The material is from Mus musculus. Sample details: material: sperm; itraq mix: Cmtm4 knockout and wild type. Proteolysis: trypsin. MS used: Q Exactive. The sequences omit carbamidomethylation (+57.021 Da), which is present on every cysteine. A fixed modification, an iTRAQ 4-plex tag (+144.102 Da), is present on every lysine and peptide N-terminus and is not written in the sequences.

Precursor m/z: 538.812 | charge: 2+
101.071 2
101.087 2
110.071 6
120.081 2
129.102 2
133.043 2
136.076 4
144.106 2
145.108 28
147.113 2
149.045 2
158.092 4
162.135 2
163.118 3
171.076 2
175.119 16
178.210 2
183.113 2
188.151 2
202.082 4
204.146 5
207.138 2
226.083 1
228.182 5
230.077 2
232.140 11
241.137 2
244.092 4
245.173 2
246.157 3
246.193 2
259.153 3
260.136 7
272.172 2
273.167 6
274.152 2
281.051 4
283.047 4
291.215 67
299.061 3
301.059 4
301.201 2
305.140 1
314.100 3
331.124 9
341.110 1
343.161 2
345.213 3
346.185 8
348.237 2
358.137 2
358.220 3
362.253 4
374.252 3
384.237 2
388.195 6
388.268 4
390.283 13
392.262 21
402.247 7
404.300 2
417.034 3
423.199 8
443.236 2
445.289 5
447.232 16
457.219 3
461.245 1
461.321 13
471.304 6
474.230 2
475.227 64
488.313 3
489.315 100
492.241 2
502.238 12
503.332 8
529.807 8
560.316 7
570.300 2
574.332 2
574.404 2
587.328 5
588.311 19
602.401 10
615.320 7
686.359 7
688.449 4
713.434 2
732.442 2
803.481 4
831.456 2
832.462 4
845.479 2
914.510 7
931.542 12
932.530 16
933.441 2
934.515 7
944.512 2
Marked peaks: 145.108 whole tag, 204.146 a1, 226.083 internal NE-18, 232.140 b1, 244.092 internal NE, 291.215 y1, 346.185 b2, 374.252 y2-18, 392.262 y2, 447.232 a3, 457.219 b3-18, 471.304 y3-18, 475.227 b3, 489.315 y3, 529.807 p-18^2, 560.316 a4, 570.300 b4-18, 588.311 b4, 602.401 y4, 713.434 y5-18, 845.479 y6
Candidate peptides:
#1 SNEIPTK - 0.99
PTMs: only the fixed ones
Monoisotopic mass: 1075.6117 Da
Matched intensity: 55%
Bonds covered: 6 of 6
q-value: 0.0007
Source protein: Endoplasmic reticulum lectin 1 (Erlec1, Q8VEH8)
Precursor neutral mass: 1075.609 Da